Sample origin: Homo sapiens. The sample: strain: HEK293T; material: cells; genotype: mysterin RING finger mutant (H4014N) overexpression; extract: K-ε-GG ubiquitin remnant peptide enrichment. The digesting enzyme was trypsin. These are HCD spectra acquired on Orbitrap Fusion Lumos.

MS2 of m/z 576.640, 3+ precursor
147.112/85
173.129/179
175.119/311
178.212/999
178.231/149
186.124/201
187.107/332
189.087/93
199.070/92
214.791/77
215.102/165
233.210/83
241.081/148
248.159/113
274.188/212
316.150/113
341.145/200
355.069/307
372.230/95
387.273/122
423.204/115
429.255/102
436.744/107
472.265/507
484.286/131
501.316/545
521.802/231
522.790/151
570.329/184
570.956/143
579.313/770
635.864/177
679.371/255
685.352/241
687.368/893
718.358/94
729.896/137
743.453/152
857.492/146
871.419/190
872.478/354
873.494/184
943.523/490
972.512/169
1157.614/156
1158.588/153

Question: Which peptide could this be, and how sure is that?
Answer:
1. KNDLVDADNK[+114.0429]NLVR [99%]

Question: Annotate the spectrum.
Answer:
* 175.119 = y1
* 274.188 = y2
* 341.145 = b3-17
* 372.230 = y5^2
* 387.273 = y3
* 429.255 = y6^2
* 484.286 = y4-17
* 501.316 = y4
* 570.329 = b5
* 570.956 = p-17^3
* 685.352 = b6
* 743.453 = y5
* 857.492 = y6
* 871.419 = b8
* 972.512 = y7
* 1158.588 = y9